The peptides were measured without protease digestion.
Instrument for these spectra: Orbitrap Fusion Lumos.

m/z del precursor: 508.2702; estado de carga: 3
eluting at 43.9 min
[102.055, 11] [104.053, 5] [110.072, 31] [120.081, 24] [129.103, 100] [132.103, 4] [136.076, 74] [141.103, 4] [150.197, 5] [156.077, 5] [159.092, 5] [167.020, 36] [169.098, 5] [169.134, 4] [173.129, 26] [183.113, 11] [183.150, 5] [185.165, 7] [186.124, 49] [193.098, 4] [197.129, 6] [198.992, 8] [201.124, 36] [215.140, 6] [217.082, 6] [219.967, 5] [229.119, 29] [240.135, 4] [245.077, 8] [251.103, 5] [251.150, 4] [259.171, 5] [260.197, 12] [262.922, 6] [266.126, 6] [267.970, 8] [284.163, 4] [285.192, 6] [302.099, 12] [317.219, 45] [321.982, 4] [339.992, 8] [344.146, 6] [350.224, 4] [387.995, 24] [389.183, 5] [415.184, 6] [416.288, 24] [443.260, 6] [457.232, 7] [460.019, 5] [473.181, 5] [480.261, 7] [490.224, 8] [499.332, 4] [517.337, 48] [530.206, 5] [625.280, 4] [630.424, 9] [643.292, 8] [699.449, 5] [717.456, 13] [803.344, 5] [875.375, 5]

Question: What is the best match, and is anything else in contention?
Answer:
1. LDLDEGYSLTVGKL, probability 99%

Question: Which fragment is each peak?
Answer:
102.055 → imm(E)
132.103 → y1
136.076 → imm(Y)
201.124 → a2
229.119 → b2
259.171 → y5^2+
260.197 → y2
285.192 → internal VGK
302.099 → internal DEG
317.219 → y3
344.146 → internal DLD
350.224 → y7-18^2+
415.184 → internal LDEG
416.288 → y4
457.232 → b4
517.337 → y5
625.280 → b6-18
630.424 → y6
643.292 → b6
699.449 → y7-18
717.456 → y7
875.375 → b8-18

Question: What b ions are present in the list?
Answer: b2, b4 and b6.